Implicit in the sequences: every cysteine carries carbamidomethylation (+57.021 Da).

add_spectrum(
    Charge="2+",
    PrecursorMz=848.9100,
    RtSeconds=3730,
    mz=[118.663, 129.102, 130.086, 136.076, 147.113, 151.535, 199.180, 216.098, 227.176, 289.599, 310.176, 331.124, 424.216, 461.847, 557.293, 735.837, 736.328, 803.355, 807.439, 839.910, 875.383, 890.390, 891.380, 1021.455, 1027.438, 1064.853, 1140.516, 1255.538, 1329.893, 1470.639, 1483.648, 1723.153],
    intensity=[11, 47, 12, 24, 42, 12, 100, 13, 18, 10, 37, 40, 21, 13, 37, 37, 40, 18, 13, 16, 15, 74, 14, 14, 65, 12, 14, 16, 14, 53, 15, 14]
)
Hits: {"LISQDIHSN[Deamidated]TYNYK": "80%", "LISQDIHSNTYN[Deamidated]YK": "20%"}
Annotation, taking the likeliest candidate: 129.102 = y1-H2O; 130.086 = y1-NH3; 136.076 = Y immonium; 147.113 = y1; 199.180 = a2; 216.098 = SQ internal; 227.176 = b2; 310.176 = y2; 331.124 = SQD internal; 424.216 = y3; 557.293 = b5; 735.837 = y12 2+; 803.355 = y6; 807.439 = b7; 839.910 = parent-H2O 2+; 890.390 = y7; 1027.438 = y8; 1140.516 = y9; 1255.538 = y10; 1470.639 = y12

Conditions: The material is from Homo sapiens. Experimental condition: strain: MCF7; material: cell line. Digested with trypsin. Fragmentation technique: HCD.